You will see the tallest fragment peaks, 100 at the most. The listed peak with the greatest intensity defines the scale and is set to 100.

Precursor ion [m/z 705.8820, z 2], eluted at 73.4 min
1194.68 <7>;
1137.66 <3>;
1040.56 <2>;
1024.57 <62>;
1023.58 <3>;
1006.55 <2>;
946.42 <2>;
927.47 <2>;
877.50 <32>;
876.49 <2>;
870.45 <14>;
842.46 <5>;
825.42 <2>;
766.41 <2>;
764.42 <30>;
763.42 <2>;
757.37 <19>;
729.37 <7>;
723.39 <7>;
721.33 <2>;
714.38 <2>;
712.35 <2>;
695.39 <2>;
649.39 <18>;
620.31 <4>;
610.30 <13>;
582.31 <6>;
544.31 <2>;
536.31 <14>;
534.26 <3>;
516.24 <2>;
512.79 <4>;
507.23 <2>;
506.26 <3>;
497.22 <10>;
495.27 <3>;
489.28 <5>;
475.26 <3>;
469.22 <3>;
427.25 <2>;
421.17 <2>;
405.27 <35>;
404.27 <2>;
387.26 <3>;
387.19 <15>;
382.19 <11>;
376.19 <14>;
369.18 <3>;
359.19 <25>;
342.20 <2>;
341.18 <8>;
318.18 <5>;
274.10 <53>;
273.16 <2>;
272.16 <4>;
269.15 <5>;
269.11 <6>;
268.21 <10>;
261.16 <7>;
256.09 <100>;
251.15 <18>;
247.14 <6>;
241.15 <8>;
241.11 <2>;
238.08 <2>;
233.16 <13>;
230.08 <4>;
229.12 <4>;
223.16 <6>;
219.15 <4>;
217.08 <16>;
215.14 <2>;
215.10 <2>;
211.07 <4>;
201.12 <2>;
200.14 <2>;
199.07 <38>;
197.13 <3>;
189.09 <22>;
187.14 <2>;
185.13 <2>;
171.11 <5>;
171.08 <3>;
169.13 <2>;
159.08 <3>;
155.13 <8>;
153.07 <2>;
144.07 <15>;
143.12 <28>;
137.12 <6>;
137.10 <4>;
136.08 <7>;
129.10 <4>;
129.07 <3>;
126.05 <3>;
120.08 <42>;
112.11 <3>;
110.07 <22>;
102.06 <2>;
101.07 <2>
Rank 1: TGDIHATRRIDR
Probability correct: 80%
Next best: anything else 20%
Precursor neutral mass: 1409.749 Da
Annotation: b(3)-H2O at 256.09, y(8) at 1024.57, b(3) at 274.10, a(4) at 359.19, imm H at 110.07, b(4) at 387.19, y(8)(2+) at 512.79, b(2) at 159.08, y(9) at 1137.66, b(4)-H2O at 369.18

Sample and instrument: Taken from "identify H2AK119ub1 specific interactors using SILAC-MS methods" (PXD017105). Organism: Homo sapiens. Experimental condition: strain: HEK293T; material: nuclear extract pull-down; extract: mononucleosome pull-down, in-gel digest; bait: H2AK119ub1 mononucleosome and unmodified H2A mononucleosome mixed. Proteins were proteolysed with trypsin. The instrument was Q Exactive, and the fragmentation method was HCD.